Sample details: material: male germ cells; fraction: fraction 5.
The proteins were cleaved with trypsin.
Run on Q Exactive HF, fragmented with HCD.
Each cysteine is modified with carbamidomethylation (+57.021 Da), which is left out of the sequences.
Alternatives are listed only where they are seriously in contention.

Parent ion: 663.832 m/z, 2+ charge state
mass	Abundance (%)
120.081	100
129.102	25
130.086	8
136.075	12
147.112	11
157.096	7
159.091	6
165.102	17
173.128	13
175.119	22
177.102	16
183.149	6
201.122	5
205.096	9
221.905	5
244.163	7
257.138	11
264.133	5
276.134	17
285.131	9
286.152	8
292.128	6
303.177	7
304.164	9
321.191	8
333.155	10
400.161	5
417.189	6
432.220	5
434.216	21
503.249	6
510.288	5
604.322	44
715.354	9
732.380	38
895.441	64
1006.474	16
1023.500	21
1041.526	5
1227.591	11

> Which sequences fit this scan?
VGFQYQGIMQR
Assignment confidence: almost certain

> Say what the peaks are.
F immonium = 120.081 | a2 = 129.102 | Y immonium = 136.075 | b2 = 157.096 | y1 = 175.119 | GF-CO internal = 177.102 | GF internal = 205.096 | QY-CO internal = 264.133 | FQ internal = 276.134 | b3-H2O = 286.152 | QY internal = 292.128 | y2 = 303.177 | b3 = 304.164 | GFQ internal = 333.155 | y3-NH3 = 417.189 | b4 = 432.220 | y3 = 434.216 | y5 = 604.322 | y6-NH3 = 715.354 | y6 = 732.380 | y7 = 895.441 | b9-H2O = 1006.474 | y8 = 1023.500 | y10 = 1227.591

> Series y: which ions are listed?
y1, y2, y3, y5, y6, y7, y8 and y10.